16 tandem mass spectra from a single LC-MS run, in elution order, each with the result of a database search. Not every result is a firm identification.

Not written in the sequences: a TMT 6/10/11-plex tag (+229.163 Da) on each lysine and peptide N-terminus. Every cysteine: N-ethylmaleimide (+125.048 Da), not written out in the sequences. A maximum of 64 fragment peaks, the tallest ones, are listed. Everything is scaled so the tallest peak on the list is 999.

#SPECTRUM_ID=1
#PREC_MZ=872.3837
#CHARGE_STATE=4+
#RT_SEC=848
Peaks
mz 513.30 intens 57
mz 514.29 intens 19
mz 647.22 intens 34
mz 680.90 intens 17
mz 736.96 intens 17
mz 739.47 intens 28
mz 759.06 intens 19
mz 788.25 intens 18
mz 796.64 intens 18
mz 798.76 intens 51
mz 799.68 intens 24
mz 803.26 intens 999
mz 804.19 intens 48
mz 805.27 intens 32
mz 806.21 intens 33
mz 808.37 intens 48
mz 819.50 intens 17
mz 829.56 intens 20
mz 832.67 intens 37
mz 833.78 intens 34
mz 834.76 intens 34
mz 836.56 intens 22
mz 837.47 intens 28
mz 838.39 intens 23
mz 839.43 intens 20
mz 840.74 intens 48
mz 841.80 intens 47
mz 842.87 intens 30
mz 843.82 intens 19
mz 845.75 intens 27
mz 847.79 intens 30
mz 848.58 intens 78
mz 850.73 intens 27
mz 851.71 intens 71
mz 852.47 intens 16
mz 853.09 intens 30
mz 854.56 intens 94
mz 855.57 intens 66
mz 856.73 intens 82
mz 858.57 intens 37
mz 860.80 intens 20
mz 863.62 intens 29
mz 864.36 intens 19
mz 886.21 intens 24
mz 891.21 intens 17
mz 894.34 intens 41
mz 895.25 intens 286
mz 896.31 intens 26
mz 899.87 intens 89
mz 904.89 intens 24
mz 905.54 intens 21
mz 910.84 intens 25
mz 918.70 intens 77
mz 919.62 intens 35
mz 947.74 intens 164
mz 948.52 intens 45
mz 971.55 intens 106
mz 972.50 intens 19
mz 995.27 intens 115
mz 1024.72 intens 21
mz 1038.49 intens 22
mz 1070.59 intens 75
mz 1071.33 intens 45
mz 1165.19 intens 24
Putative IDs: no confident match
Measured neutral mass: 3485.506 Da

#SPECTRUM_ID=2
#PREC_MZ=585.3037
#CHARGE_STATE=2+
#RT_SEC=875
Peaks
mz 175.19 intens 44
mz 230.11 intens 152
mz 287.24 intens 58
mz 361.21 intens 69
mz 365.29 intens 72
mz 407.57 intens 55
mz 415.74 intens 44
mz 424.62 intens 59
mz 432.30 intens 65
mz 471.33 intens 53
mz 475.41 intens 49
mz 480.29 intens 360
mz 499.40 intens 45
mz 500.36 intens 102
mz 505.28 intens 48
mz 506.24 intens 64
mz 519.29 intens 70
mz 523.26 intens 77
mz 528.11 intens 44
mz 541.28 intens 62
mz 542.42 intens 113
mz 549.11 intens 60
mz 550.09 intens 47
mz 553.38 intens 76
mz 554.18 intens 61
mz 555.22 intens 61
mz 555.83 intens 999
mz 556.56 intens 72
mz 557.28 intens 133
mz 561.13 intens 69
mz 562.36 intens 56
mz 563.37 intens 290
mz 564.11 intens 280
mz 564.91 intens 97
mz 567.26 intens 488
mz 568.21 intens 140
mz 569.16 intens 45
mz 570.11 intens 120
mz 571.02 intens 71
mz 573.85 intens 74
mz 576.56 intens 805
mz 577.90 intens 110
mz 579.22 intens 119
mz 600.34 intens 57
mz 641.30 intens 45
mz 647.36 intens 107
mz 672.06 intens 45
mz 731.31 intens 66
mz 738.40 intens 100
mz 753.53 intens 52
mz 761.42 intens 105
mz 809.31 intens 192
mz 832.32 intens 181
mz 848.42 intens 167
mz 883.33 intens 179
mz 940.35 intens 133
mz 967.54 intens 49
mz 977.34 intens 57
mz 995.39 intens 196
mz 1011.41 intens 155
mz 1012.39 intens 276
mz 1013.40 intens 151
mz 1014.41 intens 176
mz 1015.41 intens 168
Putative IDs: {"MASQNSFR": "90%"}
Calculated mass: 1168.5862 Da
From protein: Fumarate hydratase, mitochondrial (Fh, P97807)
Measured neutral mass: 1168.593 Da
Interpreted peaks: 175.19 -> y1, 361.21 -> b1, 432.30 -> b2, 505.28 -> y4-H2O, 506.24 -> y4-NH3, 519.29 -> b3, 523.26 -> y4, 576.56 -> p-H2O++, 647.36 -> b4, 738.40 -> y6, 761.42 -> b5, 809.31 -> y7, 848.42 -> b6, 967.54 -> a7, 977.34 -> b7-H2O, 995.39 -> b7

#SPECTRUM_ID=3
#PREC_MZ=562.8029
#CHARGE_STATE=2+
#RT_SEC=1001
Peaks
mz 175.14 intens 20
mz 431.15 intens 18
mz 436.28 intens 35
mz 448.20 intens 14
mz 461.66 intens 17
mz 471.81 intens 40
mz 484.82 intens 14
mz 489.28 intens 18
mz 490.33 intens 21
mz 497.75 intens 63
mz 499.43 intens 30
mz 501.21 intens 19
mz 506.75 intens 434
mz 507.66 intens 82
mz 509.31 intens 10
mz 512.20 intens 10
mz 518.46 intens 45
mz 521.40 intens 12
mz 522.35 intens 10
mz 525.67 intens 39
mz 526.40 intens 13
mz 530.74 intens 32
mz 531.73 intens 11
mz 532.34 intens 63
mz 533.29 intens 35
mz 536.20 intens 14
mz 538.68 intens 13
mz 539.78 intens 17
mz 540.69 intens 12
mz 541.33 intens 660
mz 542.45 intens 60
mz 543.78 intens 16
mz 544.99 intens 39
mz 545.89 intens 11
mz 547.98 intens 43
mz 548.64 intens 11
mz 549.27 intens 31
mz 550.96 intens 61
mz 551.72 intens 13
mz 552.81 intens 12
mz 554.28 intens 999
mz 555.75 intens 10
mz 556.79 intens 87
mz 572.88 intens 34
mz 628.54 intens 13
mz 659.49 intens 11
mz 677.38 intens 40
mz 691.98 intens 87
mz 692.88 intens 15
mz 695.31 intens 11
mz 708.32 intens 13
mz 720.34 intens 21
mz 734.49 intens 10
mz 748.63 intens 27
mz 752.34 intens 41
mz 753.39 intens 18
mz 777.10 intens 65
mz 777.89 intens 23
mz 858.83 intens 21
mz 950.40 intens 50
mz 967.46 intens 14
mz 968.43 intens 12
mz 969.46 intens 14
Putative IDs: no peptide assigned
Measured neutral mass: 1123.591 Da

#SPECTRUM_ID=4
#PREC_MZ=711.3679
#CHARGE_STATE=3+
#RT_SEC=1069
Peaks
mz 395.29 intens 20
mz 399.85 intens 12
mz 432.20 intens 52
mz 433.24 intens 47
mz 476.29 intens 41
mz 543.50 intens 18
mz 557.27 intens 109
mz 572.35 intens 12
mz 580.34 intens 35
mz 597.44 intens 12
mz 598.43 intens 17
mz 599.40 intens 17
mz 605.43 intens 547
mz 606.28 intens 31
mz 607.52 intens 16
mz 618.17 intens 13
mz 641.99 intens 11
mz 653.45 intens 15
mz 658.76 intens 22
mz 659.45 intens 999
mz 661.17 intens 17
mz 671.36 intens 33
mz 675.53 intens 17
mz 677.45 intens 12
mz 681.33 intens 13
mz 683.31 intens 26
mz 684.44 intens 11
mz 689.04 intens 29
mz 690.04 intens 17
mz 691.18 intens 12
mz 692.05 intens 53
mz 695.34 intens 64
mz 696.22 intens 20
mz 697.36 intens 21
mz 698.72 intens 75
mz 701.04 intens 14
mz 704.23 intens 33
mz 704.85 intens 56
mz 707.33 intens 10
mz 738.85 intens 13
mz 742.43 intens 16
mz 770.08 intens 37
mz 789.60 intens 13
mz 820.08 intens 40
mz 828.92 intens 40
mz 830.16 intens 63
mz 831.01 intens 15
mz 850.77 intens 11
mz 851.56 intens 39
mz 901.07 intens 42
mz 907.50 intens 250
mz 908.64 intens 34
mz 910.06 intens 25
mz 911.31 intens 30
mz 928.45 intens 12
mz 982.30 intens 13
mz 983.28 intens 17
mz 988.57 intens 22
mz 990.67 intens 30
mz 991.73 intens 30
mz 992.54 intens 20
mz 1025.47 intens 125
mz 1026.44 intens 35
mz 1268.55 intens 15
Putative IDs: none found
Measured neutral mass: 2131.082 Da

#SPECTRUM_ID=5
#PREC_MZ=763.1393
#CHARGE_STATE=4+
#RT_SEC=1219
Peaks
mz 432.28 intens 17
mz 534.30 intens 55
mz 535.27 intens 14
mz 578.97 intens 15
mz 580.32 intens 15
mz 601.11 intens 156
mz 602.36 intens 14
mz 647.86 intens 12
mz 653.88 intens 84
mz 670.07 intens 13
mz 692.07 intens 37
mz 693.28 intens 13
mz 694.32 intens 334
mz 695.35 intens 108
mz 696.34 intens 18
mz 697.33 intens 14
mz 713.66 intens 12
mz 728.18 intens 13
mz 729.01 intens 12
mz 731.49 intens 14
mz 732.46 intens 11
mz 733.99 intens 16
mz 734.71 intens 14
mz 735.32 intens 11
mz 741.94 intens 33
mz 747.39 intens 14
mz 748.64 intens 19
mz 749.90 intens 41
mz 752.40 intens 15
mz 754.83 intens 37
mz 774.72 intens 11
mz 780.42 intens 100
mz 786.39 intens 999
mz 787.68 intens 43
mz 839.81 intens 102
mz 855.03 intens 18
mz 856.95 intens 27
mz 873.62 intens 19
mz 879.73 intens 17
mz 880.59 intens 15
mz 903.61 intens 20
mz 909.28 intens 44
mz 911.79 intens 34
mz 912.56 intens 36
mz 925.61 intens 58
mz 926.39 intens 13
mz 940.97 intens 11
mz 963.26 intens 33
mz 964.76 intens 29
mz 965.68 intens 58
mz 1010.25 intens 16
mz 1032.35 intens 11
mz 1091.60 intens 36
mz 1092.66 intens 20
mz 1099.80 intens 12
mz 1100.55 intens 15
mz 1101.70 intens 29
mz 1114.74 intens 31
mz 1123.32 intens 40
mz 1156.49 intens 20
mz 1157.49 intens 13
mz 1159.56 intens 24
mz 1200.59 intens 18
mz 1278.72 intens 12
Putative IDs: no confident match
Measured neutral mass: 3048.528 Da

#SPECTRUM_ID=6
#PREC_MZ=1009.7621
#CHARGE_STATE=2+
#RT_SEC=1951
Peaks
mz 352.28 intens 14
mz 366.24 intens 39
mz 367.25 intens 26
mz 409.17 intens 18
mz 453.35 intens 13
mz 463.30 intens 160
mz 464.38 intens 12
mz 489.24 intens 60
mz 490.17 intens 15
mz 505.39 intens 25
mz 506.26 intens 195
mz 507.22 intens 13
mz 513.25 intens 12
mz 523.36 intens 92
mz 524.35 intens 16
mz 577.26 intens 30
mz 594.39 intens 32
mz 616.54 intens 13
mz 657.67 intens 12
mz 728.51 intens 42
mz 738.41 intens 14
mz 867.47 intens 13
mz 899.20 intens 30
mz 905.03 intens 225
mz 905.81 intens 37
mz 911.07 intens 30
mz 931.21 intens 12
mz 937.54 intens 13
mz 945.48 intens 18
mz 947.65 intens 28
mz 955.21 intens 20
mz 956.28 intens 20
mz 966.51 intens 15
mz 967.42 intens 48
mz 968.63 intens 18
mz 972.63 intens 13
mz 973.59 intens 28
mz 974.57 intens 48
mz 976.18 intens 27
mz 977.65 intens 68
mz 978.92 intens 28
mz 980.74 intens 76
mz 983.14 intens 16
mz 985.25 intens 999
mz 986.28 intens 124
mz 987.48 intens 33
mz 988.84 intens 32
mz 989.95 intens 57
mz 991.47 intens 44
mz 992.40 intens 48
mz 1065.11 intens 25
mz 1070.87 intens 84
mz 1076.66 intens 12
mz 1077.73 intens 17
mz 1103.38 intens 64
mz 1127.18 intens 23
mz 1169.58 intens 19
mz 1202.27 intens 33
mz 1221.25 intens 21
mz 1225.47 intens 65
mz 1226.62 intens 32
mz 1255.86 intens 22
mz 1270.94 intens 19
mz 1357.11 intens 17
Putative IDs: unidentified
Measured neutral mass: 2017.510 Da

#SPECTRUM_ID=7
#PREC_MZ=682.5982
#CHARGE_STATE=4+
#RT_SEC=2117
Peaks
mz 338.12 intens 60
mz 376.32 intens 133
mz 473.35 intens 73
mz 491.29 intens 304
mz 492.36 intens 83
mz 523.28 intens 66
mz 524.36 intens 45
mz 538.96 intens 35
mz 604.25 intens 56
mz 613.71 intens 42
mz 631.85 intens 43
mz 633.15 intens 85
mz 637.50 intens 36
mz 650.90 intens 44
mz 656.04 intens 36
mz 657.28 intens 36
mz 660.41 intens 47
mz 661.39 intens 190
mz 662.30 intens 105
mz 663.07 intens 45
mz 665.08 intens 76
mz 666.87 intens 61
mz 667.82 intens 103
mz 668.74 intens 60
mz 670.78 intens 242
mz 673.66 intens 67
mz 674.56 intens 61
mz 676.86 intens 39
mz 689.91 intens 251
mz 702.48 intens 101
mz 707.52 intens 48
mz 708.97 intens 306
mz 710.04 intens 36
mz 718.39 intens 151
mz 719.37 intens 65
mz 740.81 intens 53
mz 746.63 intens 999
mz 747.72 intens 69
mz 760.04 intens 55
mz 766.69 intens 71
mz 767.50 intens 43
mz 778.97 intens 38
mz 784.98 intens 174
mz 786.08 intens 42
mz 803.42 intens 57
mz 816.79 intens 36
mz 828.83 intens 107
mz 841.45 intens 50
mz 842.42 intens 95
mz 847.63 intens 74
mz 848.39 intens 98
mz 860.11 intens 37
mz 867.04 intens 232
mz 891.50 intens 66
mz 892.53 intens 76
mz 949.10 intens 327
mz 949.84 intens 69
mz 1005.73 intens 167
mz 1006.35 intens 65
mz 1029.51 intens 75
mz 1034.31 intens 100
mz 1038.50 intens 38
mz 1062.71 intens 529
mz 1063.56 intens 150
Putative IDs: {"AM[Oxidation]EVDERPTEQYSDIGGLDK": "95%"}
Calculated mass: 2726.3475 Da
From protein: 26S proteasome regulatory subunit 6A (Psmc3, O88685)
Measured neutral mass: 2726.364 Da
Interpreted peaks: 376.32 -> y1, 491.29 -> y2, 492.36 -> y2 isotope, 604.25 -> y3, 661.39 -> y4, 662.30 -> y4 isotope, 702.48 -> b10++, 718.39 -> y5, 719.37 -> y5 isotope, 848.39 -> b12++, 891.50 -> b13++, 949.10 -> b14++, 1005.73 -> b15++, 1034.31 -> b16++, 1062.71 -> b17++

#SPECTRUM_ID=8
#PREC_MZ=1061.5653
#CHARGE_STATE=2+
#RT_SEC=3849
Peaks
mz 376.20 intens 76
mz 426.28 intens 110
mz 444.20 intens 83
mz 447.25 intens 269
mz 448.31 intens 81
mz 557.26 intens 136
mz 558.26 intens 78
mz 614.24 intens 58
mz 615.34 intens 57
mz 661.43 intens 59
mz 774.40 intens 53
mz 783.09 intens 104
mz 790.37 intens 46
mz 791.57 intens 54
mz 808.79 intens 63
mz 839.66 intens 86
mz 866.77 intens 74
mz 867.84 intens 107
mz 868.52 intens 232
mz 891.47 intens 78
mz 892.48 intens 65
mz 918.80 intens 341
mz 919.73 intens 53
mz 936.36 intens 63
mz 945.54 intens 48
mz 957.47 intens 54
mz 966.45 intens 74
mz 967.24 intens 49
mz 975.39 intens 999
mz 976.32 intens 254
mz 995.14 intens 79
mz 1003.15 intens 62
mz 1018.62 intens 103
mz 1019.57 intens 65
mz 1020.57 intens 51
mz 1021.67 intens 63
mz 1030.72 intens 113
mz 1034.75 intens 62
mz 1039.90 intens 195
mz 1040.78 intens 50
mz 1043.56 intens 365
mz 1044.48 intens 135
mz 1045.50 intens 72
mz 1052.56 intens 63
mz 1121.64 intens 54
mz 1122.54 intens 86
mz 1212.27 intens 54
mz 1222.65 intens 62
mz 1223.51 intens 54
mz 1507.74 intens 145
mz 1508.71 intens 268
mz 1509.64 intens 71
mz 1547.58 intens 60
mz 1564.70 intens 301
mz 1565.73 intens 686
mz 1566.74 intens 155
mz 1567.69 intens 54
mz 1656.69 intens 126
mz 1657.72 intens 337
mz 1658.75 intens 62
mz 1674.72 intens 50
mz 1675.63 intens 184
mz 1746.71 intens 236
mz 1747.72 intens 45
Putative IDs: no reliable match
Measured neutral mass: 2121.116 Da

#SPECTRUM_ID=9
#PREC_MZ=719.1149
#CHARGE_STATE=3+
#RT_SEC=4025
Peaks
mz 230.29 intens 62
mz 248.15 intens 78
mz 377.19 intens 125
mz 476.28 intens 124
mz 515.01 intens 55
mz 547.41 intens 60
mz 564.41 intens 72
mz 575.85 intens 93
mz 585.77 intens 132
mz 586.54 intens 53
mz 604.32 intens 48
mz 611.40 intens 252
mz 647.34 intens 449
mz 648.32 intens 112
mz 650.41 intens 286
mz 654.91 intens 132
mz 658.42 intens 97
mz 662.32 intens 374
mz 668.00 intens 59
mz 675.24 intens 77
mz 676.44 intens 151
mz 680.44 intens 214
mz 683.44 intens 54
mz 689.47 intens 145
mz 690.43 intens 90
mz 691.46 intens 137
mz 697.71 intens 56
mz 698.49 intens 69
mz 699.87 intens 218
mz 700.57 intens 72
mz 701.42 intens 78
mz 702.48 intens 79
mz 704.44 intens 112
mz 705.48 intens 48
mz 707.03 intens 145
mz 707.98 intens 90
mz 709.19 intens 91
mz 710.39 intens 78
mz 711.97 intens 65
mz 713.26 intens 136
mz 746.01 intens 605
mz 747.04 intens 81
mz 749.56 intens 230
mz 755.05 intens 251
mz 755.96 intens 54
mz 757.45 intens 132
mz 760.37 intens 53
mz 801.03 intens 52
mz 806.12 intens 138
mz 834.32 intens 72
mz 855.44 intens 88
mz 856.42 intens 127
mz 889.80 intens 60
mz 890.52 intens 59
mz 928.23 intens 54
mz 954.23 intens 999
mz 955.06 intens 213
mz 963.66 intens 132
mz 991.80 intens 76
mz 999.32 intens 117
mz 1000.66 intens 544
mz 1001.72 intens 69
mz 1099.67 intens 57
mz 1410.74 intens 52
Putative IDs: no reliable match
Measured neutral mass: 2154.323 Da

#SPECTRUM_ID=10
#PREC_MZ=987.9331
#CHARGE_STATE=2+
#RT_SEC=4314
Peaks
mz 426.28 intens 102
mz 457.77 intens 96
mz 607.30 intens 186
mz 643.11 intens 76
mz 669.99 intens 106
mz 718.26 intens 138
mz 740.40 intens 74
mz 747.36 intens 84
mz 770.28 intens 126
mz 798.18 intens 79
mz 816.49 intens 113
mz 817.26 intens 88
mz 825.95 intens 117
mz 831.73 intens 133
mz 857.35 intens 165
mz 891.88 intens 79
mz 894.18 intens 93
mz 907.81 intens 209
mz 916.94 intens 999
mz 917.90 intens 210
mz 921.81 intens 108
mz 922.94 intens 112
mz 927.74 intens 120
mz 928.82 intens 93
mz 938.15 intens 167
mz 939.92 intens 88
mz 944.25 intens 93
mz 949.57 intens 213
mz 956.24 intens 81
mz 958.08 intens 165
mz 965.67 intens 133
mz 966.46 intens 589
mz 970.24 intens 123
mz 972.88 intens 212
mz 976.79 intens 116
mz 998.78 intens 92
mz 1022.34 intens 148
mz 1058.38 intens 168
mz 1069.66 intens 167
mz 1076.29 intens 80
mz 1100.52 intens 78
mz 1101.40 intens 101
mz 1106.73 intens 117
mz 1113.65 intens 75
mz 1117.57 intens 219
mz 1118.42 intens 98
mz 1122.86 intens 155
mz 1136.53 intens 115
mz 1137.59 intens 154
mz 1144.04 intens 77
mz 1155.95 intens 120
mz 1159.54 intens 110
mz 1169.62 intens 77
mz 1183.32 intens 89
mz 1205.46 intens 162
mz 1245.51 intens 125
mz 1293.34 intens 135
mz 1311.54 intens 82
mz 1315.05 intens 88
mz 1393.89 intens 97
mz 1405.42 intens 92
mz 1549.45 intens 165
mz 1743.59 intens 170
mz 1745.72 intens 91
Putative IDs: no peptide assigned
Measured neutral mass: 1973.852 Da

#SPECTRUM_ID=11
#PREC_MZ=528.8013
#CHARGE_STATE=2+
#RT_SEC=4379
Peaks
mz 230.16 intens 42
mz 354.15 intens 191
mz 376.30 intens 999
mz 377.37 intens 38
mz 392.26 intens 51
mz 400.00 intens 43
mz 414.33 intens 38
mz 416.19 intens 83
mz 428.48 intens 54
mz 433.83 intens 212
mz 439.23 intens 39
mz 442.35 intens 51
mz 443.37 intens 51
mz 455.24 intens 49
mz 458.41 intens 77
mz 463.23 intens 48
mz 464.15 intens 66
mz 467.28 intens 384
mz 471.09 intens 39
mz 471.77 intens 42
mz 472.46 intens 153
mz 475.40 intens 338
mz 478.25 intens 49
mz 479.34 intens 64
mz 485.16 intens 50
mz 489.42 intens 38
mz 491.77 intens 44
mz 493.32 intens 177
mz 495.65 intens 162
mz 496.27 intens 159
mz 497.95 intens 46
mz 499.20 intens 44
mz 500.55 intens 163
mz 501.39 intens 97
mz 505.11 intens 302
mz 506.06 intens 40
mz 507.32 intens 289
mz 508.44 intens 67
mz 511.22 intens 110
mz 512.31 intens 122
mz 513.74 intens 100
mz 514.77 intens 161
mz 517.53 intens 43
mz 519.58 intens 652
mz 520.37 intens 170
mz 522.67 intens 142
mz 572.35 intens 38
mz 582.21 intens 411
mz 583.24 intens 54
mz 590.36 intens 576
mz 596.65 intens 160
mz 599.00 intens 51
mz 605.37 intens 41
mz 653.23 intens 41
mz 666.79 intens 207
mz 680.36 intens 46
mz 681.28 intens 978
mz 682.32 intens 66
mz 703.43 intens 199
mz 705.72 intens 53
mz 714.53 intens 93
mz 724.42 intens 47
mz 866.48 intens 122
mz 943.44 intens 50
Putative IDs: unknown
Measured neutral mass: 1055.588 Da

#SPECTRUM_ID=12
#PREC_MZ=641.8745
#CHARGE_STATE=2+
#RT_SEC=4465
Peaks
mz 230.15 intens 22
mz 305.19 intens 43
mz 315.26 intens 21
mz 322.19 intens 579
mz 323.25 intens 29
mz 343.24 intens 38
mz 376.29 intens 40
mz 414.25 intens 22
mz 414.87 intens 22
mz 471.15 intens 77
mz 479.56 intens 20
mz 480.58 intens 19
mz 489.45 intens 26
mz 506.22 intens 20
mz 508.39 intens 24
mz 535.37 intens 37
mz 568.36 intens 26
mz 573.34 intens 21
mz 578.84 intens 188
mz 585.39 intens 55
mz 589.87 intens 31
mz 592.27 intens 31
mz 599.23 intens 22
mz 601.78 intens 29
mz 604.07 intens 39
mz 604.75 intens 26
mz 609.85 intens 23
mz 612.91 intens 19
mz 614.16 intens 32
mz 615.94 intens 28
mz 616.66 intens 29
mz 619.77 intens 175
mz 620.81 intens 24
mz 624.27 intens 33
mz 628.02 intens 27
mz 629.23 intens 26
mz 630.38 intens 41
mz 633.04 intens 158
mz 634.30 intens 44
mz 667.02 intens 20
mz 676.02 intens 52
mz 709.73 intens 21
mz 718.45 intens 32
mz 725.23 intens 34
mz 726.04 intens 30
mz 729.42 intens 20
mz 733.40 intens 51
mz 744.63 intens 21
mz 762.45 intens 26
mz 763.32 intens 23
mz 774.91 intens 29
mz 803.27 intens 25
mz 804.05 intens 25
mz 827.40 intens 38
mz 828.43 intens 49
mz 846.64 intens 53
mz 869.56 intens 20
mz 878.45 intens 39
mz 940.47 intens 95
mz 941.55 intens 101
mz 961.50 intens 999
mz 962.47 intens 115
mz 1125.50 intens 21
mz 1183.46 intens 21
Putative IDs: {"IYQVLDFR": "55%"}
Measured neutral mass: 1281.734 Da
Interpreted peaks: 305.19 -> y2-NH3, 315.26 -> a1, 322.19 -> y2, 343.24 -> b1, 506.22 -> b2, 633.04 -> p-H2O++, 634.30 -> b3, 733.40 -> b4, 828.43 -> b5-H2O, 846.64 -> b5, 940.47 -> y7, 961.50 -> b6, 962.47 -> b6 isotope

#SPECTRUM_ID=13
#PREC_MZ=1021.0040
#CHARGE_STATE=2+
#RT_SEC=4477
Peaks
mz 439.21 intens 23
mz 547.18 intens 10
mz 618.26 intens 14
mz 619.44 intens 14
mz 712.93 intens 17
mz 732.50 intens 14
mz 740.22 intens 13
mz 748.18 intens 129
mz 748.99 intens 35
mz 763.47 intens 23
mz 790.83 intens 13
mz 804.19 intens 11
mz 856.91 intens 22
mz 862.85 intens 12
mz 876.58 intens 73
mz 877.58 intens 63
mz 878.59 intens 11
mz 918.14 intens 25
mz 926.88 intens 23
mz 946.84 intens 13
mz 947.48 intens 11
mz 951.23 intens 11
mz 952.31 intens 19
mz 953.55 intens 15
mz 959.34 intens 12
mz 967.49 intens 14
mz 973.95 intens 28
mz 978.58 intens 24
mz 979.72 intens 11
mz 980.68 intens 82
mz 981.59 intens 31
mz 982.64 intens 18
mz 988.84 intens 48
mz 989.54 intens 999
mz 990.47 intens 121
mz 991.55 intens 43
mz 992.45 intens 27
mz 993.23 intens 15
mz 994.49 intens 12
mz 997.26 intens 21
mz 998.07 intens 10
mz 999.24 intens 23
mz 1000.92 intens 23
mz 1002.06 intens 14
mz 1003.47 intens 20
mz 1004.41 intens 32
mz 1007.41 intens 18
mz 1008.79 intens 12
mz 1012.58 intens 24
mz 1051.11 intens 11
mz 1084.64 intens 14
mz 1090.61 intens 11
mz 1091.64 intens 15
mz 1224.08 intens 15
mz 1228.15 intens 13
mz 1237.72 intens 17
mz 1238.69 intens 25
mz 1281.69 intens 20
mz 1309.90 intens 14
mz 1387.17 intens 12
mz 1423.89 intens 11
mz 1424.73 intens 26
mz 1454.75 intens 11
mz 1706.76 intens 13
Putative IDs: unidentified
Measured neutral mass: 2039.993 Da

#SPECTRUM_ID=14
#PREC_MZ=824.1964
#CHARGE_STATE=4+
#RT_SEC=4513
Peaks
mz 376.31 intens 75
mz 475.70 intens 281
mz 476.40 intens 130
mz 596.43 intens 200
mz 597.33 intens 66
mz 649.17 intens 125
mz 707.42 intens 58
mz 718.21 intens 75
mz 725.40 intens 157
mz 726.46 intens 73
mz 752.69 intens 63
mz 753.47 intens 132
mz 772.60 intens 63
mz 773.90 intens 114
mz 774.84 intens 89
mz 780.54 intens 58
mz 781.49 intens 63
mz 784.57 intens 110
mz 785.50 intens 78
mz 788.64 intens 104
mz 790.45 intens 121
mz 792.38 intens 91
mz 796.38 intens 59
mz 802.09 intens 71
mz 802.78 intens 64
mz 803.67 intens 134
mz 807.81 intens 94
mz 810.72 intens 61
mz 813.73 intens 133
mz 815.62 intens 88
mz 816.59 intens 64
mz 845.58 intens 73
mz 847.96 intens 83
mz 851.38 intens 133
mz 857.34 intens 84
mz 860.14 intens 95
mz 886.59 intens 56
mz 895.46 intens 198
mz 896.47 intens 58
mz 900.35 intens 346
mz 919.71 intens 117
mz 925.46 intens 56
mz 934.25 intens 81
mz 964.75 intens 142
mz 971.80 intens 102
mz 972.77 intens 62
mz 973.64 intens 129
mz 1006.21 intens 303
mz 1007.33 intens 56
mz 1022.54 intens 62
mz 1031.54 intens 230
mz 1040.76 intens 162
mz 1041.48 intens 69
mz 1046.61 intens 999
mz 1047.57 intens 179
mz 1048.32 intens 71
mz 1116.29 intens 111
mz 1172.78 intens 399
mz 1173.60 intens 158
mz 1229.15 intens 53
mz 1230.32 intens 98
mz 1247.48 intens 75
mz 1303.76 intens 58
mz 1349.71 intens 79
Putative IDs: none found
Measured neutral mass: 3292.756 Da

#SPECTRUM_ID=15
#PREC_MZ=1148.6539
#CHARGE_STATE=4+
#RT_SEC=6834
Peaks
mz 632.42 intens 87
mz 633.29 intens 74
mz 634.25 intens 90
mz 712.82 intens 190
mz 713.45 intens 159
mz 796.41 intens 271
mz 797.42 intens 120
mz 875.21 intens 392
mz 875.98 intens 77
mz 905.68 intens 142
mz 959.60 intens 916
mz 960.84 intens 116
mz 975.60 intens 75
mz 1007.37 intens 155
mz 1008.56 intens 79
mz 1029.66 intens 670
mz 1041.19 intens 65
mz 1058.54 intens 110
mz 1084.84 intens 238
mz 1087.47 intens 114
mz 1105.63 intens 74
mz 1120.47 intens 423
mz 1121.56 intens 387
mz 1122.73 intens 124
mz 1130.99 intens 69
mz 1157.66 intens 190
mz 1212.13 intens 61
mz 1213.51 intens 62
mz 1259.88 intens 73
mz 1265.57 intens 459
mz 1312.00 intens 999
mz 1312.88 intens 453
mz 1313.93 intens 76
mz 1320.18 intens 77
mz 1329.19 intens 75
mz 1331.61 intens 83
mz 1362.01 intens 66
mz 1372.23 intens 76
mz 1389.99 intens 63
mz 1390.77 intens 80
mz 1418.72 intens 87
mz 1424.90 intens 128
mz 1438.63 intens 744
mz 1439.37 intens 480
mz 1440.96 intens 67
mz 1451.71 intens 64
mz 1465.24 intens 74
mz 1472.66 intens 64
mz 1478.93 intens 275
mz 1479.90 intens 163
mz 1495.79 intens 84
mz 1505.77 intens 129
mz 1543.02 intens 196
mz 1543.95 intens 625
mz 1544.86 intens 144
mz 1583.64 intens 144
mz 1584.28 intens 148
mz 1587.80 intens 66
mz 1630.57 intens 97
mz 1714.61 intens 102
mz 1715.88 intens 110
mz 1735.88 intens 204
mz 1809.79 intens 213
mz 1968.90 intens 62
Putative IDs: unidentified
Measured neutral mass: 4590.586 Da

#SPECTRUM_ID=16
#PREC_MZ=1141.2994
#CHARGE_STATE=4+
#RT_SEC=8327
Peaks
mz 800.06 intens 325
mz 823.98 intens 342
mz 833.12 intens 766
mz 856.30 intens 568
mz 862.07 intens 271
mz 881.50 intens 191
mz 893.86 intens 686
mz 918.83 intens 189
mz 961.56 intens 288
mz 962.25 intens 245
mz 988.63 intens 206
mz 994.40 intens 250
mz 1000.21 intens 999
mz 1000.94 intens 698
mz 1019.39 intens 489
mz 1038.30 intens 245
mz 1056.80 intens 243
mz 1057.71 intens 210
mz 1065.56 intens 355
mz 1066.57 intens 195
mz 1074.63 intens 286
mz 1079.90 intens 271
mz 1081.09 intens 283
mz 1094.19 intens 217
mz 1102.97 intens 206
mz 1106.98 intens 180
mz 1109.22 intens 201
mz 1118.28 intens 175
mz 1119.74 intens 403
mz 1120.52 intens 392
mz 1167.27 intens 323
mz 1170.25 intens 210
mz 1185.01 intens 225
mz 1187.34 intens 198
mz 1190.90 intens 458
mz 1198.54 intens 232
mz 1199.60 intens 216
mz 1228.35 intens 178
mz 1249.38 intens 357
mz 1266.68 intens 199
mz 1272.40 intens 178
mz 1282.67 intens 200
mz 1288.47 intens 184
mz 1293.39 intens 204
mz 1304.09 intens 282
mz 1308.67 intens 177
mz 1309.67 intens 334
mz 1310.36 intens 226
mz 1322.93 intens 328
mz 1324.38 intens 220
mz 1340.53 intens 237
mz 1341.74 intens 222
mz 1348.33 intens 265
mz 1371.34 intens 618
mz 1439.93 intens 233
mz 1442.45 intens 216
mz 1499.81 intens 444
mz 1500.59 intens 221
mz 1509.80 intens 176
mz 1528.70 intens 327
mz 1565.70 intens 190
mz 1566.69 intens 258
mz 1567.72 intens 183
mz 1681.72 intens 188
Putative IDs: none found
Measured neutral mass: 4561.168 Da

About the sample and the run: Sample: Mus musculus. Digestion was done with trypsin. Instrument: LTQ Orbitrap Velos, CID. The fragment scans are low resolution (about ±0.5 m/z).